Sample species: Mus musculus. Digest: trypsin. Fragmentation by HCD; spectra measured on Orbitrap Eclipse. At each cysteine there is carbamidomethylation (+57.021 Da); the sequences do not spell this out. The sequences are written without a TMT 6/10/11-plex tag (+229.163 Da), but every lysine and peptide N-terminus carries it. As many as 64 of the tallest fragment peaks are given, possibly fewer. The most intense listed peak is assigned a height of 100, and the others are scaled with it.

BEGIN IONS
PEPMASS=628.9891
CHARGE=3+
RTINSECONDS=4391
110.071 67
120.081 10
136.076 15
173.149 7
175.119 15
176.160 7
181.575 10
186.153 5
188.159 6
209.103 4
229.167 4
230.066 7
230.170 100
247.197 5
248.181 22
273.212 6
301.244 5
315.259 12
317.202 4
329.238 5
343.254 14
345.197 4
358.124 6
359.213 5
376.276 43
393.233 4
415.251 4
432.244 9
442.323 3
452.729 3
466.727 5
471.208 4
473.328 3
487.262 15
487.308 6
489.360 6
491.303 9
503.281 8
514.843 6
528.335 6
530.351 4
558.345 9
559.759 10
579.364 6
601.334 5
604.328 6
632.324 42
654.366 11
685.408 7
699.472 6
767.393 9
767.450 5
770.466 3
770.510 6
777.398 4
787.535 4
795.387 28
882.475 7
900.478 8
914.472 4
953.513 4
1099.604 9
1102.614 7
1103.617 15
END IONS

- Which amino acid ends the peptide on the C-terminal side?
  Lysine, written K.

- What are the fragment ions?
  376.276: y1, 491.303: y2, 654.366: y3, 767.450: y4, 882.475: y5, 953.513: y6, 432.244: b1, 503.281: b2, 632.324: b3, 795.387: b4, 466.727: b5^2, 559.759: b7^2, 604.328: a3, 767.393: a4, 110.071: H immonium, 136.076: Y immonium, 230.170: whole tag

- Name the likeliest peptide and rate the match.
  W[+15.9949]AEYHADIYDK
Certainty: strong, 90%

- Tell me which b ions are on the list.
  b1, b2, b3, b4, b5 and b7.

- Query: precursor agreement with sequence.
  Error -0.3 ppm vs. calculated m/z 628.9893.

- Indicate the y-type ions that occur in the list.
  y1, y2, y3, y4, y5 and y6.